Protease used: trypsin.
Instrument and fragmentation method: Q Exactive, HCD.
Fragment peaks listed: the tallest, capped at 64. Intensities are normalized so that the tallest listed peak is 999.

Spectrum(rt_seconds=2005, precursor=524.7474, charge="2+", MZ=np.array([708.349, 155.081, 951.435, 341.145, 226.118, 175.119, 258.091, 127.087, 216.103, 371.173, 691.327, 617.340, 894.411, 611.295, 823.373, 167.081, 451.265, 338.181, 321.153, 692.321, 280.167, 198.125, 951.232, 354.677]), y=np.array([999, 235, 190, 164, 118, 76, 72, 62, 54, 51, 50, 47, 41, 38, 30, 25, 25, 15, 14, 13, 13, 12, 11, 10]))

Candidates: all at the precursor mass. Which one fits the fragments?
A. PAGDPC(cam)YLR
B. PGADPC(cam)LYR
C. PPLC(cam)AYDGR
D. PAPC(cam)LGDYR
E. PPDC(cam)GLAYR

PGADPC(cam)LYR, choice B. In terms of matched b and y ions, the counts are 9 for A, 12 for B, 2 for C, 3 for D and 3 for E.

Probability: 99%
Fragment annotation:
- 127.087: a2
- 155.081: b2
- 175.119: y1
- 198.125: a3
- 226.118: b3
- 258.091: internal PC(cam)
- 321.153: y2-NH3
- 338.181: y2
- 341.145: b4
- 354.677: y5^2
- 371.173: internal PC(cam)L
- 451.265: y3
- 611.295: y4
- 691.327: y5-NH3
- 708.349: y5
- 823.373: y6
- 894.411: y7
- 951.435: y8